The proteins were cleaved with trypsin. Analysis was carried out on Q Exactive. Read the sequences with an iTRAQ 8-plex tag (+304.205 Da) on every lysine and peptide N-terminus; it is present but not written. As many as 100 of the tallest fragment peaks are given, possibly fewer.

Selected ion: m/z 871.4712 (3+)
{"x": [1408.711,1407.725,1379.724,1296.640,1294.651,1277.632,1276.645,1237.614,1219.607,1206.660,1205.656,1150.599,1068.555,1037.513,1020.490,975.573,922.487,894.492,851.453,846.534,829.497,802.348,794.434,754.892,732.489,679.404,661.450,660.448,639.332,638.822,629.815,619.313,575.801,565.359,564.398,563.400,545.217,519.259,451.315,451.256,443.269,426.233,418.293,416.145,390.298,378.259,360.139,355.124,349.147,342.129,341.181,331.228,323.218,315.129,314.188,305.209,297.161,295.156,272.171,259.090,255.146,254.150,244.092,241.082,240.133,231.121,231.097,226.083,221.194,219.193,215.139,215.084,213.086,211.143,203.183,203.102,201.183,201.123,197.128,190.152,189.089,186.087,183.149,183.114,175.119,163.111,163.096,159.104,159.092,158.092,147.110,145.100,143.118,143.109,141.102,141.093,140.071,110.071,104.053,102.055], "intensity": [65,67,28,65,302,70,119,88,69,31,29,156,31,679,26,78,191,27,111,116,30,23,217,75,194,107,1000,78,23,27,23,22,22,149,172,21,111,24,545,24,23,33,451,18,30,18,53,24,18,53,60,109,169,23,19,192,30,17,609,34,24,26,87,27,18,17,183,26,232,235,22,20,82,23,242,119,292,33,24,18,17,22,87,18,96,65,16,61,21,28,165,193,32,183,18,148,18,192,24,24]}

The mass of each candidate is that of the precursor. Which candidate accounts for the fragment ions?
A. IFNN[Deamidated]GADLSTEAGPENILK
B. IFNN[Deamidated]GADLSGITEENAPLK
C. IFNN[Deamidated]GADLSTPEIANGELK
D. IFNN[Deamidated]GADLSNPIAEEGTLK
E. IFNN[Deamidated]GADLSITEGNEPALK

B

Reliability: confident
Fragment assignments:
ion	m/z
y1	451.315
y2	564.398
y3	661.450
y3++	331.228
y4	732.489
y5	846.534
y6	975.573
y8	1205.656
b1	418.293
b2	565.359
b3	679.404
b4	794.434
b5	851.453
b6	922.487
b7	1037.513
b8	1150.599
b9	1237.614
b10	1294.651
b11	1407.725
y5-NH3	829.497
b7-NH3	1020.490
b9-H2O	1219.607
b10-H2O	1276.645
b10-NH3	1277.632
a1	390.298
a6	894.492
NA-CO internal	158.092
PL-CO internal	183.149
NA internal	186.087
IT-H2O internal	197.128
LS internal	201.123
TE-CO internal	203.102
PL internal	211.143
TE-H2O internal	213.086
IT internal	215.139
TE internal	231.097
EE-H2O internal	241.082
EN internal	244.092
EE internal	259.090
ENA internal	315.129
TEE-H2O internal	342.129
TEE internal	360.139
imm. E	102.055
tag ion	305.209
y8 M+1	1206.660